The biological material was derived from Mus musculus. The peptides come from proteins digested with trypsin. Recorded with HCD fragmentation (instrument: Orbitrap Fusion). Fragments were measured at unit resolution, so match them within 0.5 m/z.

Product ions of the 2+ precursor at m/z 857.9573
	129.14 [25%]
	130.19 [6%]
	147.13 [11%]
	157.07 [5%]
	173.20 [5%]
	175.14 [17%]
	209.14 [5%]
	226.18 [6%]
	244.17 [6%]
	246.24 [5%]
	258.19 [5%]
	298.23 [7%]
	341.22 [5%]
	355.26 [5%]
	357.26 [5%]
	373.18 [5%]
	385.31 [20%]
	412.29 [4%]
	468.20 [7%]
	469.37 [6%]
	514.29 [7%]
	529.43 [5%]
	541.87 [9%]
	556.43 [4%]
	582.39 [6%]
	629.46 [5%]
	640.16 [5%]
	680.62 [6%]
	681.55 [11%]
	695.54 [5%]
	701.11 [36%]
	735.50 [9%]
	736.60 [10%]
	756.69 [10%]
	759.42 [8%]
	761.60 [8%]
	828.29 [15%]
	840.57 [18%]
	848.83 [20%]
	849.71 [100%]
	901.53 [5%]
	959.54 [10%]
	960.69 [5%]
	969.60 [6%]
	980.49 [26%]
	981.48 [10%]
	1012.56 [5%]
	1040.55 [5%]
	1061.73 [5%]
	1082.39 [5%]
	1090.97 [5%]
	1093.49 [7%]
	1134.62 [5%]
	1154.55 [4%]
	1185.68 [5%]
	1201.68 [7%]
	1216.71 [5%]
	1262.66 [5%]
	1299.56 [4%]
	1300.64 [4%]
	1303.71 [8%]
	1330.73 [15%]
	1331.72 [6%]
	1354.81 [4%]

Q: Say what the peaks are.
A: 175.14 [y1] | 759.42 [y6] | 959.54 [y8] | 1201.68 [y10] | 1330.73 [y11] | 385.31 [b3] | 514.29 [b4] | 1185.68 [b10] | 1299.56 [b11] | 157.07 [y1-H2O] | 1040.55 [b9-NH3] | 129.14 [a1] | 357.26 [a3] | 848.83 [precursor-H2O²⁺] | 960.69 [y8 isotope] | 1300.64 [b11 isotope] | 1331.72 [y11 isotope]

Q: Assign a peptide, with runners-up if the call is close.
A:
  RLDELEEATKNLQR [99%]

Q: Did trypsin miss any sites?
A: Missed cleavages: 2; C-terminal to R1 and K10.